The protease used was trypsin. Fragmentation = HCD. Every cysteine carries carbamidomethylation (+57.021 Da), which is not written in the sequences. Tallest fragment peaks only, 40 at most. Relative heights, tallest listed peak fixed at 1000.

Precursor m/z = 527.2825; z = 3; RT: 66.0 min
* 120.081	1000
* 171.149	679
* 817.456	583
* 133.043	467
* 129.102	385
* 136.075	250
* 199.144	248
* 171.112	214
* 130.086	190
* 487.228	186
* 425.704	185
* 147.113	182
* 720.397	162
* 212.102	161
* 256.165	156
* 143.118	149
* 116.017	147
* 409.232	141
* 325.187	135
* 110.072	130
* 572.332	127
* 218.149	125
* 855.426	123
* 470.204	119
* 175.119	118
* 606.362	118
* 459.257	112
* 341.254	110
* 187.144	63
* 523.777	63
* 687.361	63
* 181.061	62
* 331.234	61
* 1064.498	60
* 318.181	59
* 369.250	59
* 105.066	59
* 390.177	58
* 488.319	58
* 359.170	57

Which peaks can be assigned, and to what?
120.081 (imm. F); 129.102 (y1-H2O); 130.086 (y1-NH3); 133.043 (imm. C(cam)); 143.118 (int. GL-CO); 147.113 (y1); 171.112 (int. GL); 171.149 (a2); 199.144 (b2); 212.102 (int. PN); 218.149 (y2); 256.165 (b3); 318.181 (int. GLF); 331.234 (y3); 341.254 (a4); 359.170 (int. PNF); 369.250 (b4); 390.177 (int. NFQ); 409.232 (y7^2+); 487.228 (int. PNFQ); 606.362 (y5); 720.397 (y6); 817.456 (y7)

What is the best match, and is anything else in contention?
VVGLFSCPNFQIAK - 99%

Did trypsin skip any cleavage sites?
Count: 0.

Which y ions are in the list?
y1, y2, y3, y5, y6 and y7.

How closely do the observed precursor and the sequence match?
Since the calculated m/z is 527.2816, the error works out to +1.8 ppm.

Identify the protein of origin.
Probable inactive peptidyl-prolyl cis-trans isomerase-like 6 (PPIL6, Q8IXY8), residues 28 to 41.